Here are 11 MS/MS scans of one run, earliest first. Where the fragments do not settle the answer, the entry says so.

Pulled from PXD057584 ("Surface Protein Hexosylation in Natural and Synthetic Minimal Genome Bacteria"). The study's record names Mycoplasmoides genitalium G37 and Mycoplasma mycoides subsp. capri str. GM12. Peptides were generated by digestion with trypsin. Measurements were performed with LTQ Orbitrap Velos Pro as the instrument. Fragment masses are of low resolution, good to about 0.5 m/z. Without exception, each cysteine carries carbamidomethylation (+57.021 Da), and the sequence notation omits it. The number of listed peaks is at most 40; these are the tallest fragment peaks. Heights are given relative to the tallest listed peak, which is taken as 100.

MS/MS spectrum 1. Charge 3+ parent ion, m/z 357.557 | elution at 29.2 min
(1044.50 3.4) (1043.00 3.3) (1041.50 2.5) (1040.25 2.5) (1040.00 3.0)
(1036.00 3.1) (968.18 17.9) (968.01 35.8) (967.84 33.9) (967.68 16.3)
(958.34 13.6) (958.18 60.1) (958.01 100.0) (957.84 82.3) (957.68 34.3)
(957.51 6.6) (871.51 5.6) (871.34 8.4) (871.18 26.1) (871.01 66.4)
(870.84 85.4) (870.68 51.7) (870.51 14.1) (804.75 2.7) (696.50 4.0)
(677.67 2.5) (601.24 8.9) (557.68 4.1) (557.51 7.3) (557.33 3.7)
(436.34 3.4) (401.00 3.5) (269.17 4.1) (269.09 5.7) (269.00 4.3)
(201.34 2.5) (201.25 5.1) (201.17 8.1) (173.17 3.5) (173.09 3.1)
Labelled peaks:
173.17 → a(2)
201.17 → b(2)
557.51 → y(5)
870.84 → y(8)
957.84 → y(9)
Match: LSGQKPIVTK
Conf.: high, 90%
Mods: none; Chemical formula: C48H87N13O14; Calculated mass: 1069.6495 Da; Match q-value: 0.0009; Neutral mass: 1069.649 Da

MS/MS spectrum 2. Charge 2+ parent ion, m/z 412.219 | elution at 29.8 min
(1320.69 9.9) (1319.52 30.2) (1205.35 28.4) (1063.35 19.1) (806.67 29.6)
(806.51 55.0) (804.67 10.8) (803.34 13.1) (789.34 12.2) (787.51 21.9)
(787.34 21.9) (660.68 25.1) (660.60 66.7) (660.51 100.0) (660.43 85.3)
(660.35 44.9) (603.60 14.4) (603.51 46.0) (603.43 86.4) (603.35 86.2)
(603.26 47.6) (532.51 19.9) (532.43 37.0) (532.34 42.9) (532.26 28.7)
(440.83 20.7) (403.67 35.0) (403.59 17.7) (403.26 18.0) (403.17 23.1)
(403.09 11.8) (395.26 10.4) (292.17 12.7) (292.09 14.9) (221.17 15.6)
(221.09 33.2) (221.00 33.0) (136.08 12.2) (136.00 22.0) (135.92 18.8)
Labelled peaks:
221.09 → b(2)
292.09 → b(3)
403.67 → parent-18^2
532.34 → y(5)
603.43 → y(6)
660.51 → y(7)
Match: YGASNLAK
Conf.: high, 90%
Mods: none; Chemical formula: C36H58N10O12; Calculated mass: 822.4236 Da; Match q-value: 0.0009; Neutral mass: 822.423 Da

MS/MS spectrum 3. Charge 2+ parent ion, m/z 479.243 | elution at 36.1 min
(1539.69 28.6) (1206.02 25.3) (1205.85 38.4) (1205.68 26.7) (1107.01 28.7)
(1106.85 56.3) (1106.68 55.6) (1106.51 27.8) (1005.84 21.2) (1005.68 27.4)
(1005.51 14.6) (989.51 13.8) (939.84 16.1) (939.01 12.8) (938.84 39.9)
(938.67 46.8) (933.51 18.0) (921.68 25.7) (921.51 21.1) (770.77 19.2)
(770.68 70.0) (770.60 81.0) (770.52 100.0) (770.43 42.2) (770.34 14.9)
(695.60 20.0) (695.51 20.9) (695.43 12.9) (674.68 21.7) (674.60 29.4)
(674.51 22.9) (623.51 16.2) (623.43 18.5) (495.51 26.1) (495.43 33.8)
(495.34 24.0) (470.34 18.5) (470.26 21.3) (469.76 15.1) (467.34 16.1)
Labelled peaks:
470.26 → parent-18^2
495.43 → y(4)
674.60 → b(6)
695.51 → y(6)
Match: DFTVPNHK
Conf.: high, 90%
Mods: none; Chemical formula: C43H64N12O13; Calculated mass: 956.4716 Da; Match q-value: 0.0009; Neutral mass: 956.471 Da

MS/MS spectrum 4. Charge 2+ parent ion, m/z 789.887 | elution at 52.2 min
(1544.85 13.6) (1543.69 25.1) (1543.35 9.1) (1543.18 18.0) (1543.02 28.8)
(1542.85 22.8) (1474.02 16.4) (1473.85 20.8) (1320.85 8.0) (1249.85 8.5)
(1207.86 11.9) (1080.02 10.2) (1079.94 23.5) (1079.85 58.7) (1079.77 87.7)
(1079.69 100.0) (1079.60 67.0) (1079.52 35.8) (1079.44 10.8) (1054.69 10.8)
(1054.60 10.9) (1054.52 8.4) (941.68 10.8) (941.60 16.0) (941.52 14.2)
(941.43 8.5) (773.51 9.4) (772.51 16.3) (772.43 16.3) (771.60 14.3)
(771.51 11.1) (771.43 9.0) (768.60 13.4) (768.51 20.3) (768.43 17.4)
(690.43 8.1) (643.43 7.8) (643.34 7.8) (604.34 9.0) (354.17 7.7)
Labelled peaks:
354.17 → b(3)-18
604.34 → y(10)^2
768.51 → y(6)
1079.69 → y(9)
1207.86 → y(10)
1320.85 → y(11)
Match: EEIQPTLYNDTQK
Conf.: high, 90%
Mods: none; Chemical formula: C68H107N17O26; Calculated mass: 1577.7573 Da; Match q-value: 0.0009; Neutral mass: 1577.759 Da

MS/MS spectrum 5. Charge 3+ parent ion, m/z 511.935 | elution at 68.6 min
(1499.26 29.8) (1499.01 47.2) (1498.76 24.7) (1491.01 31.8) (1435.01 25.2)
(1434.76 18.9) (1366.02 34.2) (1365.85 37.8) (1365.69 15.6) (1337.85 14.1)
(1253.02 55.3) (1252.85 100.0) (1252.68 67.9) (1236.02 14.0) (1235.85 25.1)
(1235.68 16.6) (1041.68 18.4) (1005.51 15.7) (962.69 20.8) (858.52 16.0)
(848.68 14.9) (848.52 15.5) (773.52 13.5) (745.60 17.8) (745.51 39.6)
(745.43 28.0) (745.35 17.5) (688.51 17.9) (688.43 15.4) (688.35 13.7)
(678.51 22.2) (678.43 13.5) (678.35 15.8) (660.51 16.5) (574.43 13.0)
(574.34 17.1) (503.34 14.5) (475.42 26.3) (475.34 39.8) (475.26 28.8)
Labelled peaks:
475.34 → y(4)
503.34 → b(4)
1041.68 → b(9)-18
Match: IPYELDQSISVNR
Conf.: low, 60%
Neutral mass: 1532.783 Da

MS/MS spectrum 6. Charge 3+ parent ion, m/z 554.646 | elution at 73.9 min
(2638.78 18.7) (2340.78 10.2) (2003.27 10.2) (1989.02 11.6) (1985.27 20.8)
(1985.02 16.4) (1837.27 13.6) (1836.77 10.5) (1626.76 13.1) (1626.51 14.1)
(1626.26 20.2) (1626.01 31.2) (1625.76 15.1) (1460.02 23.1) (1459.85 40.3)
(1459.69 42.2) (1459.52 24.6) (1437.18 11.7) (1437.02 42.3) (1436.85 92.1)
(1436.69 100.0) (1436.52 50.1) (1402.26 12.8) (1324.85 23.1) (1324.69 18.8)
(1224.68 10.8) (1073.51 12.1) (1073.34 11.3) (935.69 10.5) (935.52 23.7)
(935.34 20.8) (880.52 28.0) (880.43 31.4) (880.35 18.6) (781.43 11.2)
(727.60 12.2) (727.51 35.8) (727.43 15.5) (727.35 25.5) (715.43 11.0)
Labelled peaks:
715.43 → y(13)-18^2
727.51 → y(7)
935.52 → b(8)
Match: ITNQITYTPLATVAR
Conf.: low, 60%
Neutral mass: 1660.916 Da

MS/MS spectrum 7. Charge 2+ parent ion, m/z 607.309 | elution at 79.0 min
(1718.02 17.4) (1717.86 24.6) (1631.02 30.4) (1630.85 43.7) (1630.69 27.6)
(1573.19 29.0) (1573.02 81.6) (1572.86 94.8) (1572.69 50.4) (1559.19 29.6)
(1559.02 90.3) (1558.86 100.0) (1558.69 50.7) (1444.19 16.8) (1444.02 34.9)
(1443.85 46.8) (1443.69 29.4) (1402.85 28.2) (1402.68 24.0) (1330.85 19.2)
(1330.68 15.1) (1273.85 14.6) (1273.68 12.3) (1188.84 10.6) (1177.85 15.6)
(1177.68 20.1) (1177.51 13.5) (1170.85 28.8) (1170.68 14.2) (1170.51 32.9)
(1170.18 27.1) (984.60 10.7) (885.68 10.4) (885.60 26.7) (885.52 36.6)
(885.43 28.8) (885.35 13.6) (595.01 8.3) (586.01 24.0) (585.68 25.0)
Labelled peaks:
885.52 → y(7)
984.60 → y(8)
Match: DNVYTFLVDK
Conf.: low, 60%
Neutral mass: 1212.603 Da

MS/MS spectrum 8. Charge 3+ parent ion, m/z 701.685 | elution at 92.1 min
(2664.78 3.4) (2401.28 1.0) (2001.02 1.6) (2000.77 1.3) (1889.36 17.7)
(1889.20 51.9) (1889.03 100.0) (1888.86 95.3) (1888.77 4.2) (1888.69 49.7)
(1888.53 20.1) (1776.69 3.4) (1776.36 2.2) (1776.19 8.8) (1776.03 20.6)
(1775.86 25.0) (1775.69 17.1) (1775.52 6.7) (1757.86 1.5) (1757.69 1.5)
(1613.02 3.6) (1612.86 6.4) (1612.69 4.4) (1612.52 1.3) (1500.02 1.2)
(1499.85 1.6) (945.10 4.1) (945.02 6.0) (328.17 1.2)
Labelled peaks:
328.17 → b(3)
945.02 → y(15)^2
1612.86 → y(13)
1775.86 → y(14)
1889.03 → y(15)
Match: TLLYNIHTNDWDDELLK
Conf.: low, 60%
Neutral mass: 2102.033 Da

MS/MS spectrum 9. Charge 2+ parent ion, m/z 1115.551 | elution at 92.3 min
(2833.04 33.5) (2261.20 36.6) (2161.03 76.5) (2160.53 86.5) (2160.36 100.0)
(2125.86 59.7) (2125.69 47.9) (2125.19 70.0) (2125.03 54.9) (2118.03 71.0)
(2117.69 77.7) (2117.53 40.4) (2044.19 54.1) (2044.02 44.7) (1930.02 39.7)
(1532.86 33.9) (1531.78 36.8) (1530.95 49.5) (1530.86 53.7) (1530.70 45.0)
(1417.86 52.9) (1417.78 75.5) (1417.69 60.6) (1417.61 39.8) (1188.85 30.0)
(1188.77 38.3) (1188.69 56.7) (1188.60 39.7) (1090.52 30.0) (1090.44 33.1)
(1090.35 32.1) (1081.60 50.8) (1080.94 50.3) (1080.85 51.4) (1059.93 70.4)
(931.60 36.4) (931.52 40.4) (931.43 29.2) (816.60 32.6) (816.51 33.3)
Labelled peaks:
816.51 → y(6)
931.52 → y(7)
1059.93 → y(8)
1188.69 → y(9)
1417.78 → y(11)
1530.86 → y(12)
1930.02 → y(15)
2044.19 → y(16)
Match: SVNWNVINDEKDLEVWNR
Conf.: high, 90%
Mods: none; Chemical formula: C98H148N28O32; Calculated mass: 2229.0814 Da; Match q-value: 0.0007; Neutral mass: 2229.087 Da

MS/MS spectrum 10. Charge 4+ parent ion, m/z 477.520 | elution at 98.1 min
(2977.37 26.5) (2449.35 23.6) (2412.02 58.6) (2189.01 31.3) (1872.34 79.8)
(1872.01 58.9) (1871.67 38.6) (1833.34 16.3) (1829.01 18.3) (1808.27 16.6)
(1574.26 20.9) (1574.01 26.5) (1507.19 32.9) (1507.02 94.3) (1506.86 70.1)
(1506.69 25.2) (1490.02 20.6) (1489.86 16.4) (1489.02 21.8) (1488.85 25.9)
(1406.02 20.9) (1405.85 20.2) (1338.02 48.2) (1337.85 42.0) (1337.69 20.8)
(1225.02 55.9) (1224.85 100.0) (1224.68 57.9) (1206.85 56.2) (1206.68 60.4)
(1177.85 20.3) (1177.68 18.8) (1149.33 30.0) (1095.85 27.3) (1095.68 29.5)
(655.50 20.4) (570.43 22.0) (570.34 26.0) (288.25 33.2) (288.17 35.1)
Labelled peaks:
288.17 → y(2)
570.34 → b(5)
655.50 → a(6)
1095.68 → y(9)
1177.85 → b(10)
1224.85 → y(10)
1338.02 → y(11)
1406.02 → b(12)
1488.85 → b(13)-18
1507.02 → b(13)
1808.27 → y(15)
Match: VKDINIEDHLIDTILR
Conf.: very high, 98%
Mods: none; Chemical formula: C84H143N23O27; Calculated mass: 1906.0524 Da; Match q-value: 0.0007; Neutral mass: 1906.051 Da

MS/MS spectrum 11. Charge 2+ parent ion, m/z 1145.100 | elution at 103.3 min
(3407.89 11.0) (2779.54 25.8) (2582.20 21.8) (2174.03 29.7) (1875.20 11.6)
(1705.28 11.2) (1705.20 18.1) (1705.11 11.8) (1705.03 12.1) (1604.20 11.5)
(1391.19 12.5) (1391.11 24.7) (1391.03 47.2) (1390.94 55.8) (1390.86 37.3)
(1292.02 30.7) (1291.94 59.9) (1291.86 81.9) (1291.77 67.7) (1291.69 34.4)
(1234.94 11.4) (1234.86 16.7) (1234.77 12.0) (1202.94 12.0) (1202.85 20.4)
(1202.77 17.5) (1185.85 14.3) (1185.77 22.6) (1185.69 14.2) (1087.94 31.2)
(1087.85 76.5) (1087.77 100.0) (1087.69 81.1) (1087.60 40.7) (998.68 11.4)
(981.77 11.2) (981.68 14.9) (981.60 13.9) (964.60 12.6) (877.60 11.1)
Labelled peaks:
877.60 → y(8)
981.68 → b(10)-17
998.68 → b(10)
1087.77 → y(10)
1185.77 → b(12)-17
1202.85 → b(12)
1234.86 → y(11)
1291.86 → y(12)
1390.94 → y(13)
1604.20 → y(15)
1705.20 → y(16)
1875.20 → y(18)
Match: NSNVGITNVVGFPLGACLTEVK
Conf.: high, 90%
Mods: only the fixed ones; Chemical formula: C100H165N27O32S; Calculated mass: 2288.1835 Da; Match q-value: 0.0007; Neutral mass: 2288.185 Da